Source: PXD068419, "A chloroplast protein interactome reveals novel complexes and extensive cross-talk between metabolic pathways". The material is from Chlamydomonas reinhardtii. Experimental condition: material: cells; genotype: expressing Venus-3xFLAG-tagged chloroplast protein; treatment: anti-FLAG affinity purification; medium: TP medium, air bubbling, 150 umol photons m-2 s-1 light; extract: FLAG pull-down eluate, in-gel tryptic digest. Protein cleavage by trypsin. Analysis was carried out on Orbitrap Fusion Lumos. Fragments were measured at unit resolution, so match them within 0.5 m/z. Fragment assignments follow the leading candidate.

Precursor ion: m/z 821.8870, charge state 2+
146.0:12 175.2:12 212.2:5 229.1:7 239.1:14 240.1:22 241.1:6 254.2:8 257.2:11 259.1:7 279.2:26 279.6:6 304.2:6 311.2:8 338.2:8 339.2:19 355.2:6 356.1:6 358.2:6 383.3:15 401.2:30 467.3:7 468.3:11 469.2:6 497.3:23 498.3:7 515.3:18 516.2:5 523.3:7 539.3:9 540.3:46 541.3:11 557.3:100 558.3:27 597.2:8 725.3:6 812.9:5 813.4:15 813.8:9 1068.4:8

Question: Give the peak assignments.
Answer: 175.2 is y1 | 229.1 is a2 | 239.1 is b2-H2O | 240.1 is b2-NH3 | 257.2 is b2 | 304.2 is y2 | 338.2 is b3-H2O | 339.2 is b3-NH3 | 401.2 is y6^2 | 467.3 is b4-H2O | 468.3 is b4-NH3 | 515.3 is y8^2 | 539.3 is y4-H2O | 540.3 is y4-NH3 | 541.3 is y4-NH3 iso1 | 557.3 is y4 | 558.3 is y4 iso1 | 597.2 is b5-NH3 | 725.3 is b6-H2O | 812.9 is precursor-H2O^2 | 813.8 is precursor-NH3^2 | 1068.4 is b9-H2O

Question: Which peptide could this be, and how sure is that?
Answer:
1) QQVEEEVEDPRER, 99%

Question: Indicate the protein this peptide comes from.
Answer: Plastid lipid-associated protein/fibrillin conserved domain-containing protein (CHLRE_07g325736v5, A0A2K3DJF7), residues 359 to 371.

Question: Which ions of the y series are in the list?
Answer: y1, y2, y4, y6 and y8.

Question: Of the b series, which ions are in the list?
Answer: b2.

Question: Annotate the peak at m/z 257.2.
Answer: mz=257.2; ion=b2; description=the first 2 residues (QQ), charge 1+